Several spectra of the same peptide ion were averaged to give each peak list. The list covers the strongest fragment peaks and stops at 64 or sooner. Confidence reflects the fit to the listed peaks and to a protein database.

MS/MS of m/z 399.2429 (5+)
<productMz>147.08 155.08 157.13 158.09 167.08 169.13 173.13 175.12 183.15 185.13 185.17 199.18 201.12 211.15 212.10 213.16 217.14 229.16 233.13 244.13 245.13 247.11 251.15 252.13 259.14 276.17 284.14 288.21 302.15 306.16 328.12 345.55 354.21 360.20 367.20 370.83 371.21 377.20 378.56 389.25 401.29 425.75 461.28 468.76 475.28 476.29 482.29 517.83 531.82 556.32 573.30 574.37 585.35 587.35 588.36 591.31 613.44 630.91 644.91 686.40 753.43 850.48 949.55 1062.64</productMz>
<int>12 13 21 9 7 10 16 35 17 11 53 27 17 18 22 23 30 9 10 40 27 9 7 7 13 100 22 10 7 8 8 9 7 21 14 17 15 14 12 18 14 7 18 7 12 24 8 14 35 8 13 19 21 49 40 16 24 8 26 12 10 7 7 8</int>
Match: LVEHKKDVIILLDSITR - high, 99%
Mods: none | Calculated monoisotopic mass: 1991.1779 Da | Cleavages seen: 11 of 16 | Order not shown by the fragments: L1-V2, E3-D7
Ion assignments: 276.17 -> y2 | 185.17 -> a2 | 588.36 -> b10++ | 531.82 -> b9++ | 175.12 -> y1 | 644.91 -> b11++ | 476.29 -> y4 | 213.16 -> b2 | 389.25 -> y3 | 591.31 -> y5 | 259.14 -> y2-NH3 | 573.30 -> y5-H2O | 475.28 -> b8++ | 158.09 -> y1-NH3 | 1062.64 -> b9 | 850.48 -> b7 | 949.55 -> b8 | 425.75 -> b7++

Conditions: Sample origin: Escherichia coli. Fragmented using HCD.